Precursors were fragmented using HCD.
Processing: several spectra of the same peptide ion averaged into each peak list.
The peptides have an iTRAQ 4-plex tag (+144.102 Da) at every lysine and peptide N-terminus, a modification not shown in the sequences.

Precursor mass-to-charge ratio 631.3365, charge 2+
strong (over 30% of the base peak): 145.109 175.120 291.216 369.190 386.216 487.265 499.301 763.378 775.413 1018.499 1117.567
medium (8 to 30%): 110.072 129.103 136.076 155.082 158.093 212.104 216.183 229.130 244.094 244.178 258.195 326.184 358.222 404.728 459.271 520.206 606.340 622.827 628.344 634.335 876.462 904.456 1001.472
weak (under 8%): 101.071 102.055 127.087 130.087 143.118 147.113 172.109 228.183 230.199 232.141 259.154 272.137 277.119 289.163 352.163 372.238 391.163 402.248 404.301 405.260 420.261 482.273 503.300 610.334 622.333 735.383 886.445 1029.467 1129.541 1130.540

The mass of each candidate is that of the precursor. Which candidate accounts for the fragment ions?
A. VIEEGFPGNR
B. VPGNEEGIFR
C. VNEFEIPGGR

Answer: C
b and y ion matches: 4 for A, 3 for B and 15 for C.

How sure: confident
Labelled peaks: 102.06 E immonium | 127.09 int(PG-CO) | 145.11 cleaved tag | 155.08 int(PG) | 158.09 y1-NH3 | 175.12 y1 | 212.10 int(PGG) | 216.18 a1 | 232.14 y2 | 244.09 int(NE) | 244.18 b1 | 272.14 y3-NH3 | 277.12 int(EF) | 289.16 y3 | 358.22 b2 | 369.19 y4-NH3 | 386.22 y4 | 391.16 int(NEF) | 459.27 a3 | 482.27 y5-NH3 | 487.27 b3 | 499.30 y5 | 520.21 int(NEFE) | 606.34 a4 | 610.33 y6-H2O | 622.33 p-H2O(2+) | 622.83 p-NH3(2+) | 628.34 y6 | 634.34 b4 | 735.38 a5 | 763.38 b5 | 775.41 y7 | 876.46 b6 | 886.45 y8-H2O | 904.46 y8 | 1001.47 y9-NH3 | 1018.50 y9